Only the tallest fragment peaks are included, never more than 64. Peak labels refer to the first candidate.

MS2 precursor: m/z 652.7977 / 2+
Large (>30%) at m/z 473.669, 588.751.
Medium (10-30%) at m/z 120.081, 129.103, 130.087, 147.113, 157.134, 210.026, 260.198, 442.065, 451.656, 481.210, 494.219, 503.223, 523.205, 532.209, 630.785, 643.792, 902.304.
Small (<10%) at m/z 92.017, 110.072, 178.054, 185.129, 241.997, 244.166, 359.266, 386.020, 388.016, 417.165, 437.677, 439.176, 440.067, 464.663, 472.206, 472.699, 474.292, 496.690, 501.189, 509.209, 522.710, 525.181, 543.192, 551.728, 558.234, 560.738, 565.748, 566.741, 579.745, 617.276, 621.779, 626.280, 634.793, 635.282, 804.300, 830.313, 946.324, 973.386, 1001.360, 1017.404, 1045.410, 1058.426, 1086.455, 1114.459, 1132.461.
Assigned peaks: [(147.113, "y1+"), (260.198, "y2+"), (359.266, "y3+"), (503.223, "y8++"), (560.738, "y9++"), (617.276, "y10++"), (185.129, "b2+"), (946.324, "b8+"), (1045.410, "b9+"), (129.103, "y1-H2O+"), (130.087, "y1-NH3+"), (551.728, "y9-H2O++"), (157.134, "a2+"), (1017.404, "a9+"), (643.792, "p-H2O++"), (120.081, "F immonium")]
Candidate: ALDTMNFDVIK with a calcium ion in place of two protons (+37.947 Da); the site is not settled
Match confidence: 0.90

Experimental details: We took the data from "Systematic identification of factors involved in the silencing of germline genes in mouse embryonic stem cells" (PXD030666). Source organism: Mus musculus. Sample conditions: material: embryonic stem cells; genotype: Usp7 knockout; treatment: anti-USP7 immunoprecipitation; extract: USP7 immunoprecipitate. Digested with trypsin. For these measurements the instrument was Q Exactive Plus.